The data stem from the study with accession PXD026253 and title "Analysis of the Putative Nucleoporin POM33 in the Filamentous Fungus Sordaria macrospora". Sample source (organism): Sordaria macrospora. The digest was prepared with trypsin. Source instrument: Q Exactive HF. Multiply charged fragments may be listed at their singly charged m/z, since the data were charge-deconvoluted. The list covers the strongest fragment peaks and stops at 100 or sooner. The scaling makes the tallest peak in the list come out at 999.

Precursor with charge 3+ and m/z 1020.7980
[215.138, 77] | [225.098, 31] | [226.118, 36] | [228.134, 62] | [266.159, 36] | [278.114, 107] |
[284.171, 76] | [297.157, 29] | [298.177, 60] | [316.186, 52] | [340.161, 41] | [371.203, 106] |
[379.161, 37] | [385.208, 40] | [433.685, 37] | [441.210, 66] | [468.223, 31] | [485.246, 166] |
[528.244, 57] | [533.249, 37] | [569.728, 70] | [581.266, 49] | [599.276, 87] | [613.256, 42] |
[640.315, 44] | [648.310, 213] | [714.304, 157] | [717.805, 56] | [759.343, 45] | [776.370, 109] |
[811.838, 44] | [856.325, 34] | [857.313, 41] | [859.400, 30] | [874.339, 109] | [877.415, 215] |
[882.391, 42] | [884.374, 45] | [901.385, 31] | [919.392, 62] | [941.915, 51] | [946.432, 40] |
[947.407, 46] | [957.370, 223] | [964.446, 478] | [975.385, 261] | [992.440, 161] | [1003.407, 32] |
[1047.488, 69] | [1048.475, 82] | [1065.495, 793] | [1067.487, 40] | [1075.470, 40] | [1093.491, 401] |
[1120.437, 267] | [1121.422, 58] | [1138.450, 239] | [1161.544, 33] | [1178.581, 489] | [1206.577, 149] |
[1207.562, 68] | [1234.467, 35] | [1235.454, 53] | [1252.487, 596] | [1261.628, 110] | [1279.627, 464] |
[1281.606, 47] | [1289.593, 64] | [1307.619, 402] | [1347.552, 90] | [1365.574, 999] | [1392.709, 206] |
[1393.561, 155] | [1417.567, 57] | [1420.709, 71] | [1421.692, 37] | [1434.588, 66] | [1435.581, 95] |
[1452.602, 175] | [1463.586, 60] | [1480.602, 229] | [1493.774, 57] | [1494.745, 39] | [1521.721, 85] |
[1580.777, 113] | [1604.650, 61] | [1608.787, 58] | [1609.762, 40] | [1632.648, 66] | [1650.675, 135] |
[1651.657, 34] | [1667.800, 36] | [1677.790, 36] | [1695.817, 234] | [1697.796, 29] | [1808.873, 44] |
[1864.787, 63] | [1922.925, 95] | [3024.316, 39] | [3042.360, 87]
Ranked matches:
1) TPQNSADC[Carbamidomethyl]TYNLSS[Formyl]TLTLTSTQYNSHK [75%]
2) TPQNSADC[Carbamidomethyl]TYNLS[Formyl]STLTLTSTQYNSHK [10%]
3) TPQNSADC[Carbamidomethyl]TYNLSST[Formyl]LTLTSTQYNSHK [5%]
Annotation for the first candidate: 284.171 [y2]; 371.203 [y3]; 485.246 [y4]; 648.310 [y5]; 776.370 [y6]; 877.415 [y7]; 964.446 [y8]; 1065.495 [y9]; 533.249 [y9++]; 1178.581 [y10]; 1279.627 [y11]; 640.315 [y11++]; 1392.709 [y12]; 1493.774 [y13]; 1608.787 [y14]; 1695.817 [y15]; 1922.925 [y17]; 441.210 [b4]; 528.244 [b5]; 599.276 [b6]; 714.304 [b7]; 874.339 [b8]; 975.385 [b9]; 1138.450 [b10]; 1252.487 [b11]; 1365.574 [b12]; 1452.602 [b13]; 266.159 [y2-H2O]; 468.223 [y4-NH3]; 759.343 [y6-NH3]; 859.400 [y7-H2O]; 946.432 [y8-H2O]; 1047.488 [y9-H2O]; 1048.475 [y9-NH3]; 1161.544 [y10-NH3]; 1261.628 [y11-H2O]; 1677.790 [y15-H2O]; 581.266 [b6-H2O]; 856.325 [b8-H2O]; 857.313 [b8-NH3]; 957.370 [b9-H2O]; 1120.437 [b10-H2O]; 1121.422 [b10-NH3]; 1234.467 [b11-H2O]; 1235.454 [b11-NH3]; 1347.552 [b12-H2O]; 1434.588 [b13-H2O]; 1435.581 [b13-NH3]; 1650.675 [b15-H2O]; 1651.657 [b15-NH3]; 1864.787 [b17-H2O]; 215.138 [internal TL]; 225.098 [internal SH]; 226.118 [internal PQ]; 228.134 [internal NL]; 278.114 [internal YN]; 298.177 [internal TLT-H2O]; 316.186 [internal TLT]; 340.161 [internal PQN]; 379.161 [internal TYN]; 613.256 [internal PQNSAD]